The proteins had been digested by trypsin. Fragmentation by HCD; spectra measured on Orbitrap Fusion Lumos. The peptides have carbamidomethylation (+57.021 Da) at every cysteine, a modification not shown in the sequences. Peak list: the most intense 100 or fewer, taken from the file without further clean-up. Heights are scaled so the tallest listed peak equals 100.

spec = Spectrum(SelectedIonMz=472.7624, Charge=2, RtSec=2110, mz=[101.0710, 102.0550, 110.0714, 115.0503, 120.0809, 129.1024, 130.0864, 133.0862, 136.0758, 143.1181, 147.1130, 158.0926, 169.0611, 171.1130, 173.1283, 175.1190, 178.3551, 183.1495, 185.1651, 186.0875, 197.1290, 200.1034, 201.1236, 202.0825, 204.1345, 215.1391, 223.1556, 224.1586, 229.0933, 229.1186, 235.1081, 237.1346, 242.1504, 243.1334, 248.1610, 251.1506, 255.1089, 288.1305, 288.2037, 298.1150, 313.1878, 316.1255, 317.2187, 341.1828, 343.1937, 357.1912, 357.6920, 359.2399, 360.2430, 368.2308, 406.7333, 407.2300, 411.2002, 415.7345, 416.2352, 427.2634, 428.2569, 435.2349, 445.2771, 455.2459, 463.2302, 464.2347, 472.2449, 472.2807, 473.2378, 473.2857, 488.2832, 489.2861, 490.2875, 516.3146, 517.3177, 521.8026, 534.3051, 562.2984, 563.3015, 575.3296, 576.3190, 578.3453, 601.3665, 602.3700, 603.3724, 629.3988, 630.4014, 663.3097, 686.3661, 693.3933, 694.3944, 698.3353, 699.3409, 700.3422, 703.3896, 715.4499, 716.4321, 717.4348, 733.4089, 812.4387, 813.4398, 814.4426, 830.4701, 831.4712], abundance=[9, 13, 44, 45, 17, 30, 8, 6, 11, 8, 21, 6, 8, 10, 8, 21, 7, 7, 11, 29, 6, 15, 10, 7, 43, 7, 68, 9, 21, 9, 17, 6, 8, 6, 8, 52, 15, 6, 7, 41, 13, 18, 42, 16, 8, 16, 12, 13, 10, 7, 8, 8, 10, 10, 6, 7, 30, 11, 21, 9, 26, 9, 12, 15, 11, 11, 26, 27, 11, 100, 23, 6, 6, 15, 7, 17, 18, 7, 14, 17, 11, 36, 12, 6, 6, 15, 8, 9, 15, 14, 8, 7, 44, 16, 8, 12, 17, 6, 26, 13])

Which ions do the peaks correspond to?
147.1130 -> y1, 204.1345 -> y2, 317.2187 -> y3, 445.2771 -> y4, 516.3146 -> y5, 629.3988 -> y6, 716.4321 -> y7, 830.4701 -> y8, 115.0503 -> b1, 229.0933 -> b2, 316.1255 -> b3, 129.1024 -> y1-H2O, 130.0864 -> y1-NH3, 427.2634 -> y4-H2O, 813.4398 -> y8-NH3, 406.7333 -> y8-H2O²⁺, 407.2300 -> y8-NH3²⁺, 298.1150 -> b3-H2O, 411.2002 -> b4-H2O, 288.1305 -> a3, 313.1878 -> int LAQ, 101.0710 -> imm. Q, 517.3177 -> y5 isotope, 630.4014 -> y6 isotope, 717.4348 -> y7 isotope, 814.4426 -> y8-NH3 isotope, 831.4712 -> y8 isotope

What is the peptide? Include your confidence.
#1 (carb)-ANSLAQLGK, probability 90%

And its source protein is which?
Fructose-bisphosphate aldolase 1, chloroplastic (FBA1, Q9SJU4), residues 370 to 378 (shared; other genes: 4).

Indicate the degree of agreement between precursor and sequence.
Theoretical m/z 472.7616; mass error +1.6 ppm.

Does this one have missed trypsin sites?
None were missed.

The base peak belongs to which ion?
The peak at m/z 516.3146 belongs to y5, i.e. the last 5 residues (AQLGK), charge 1+.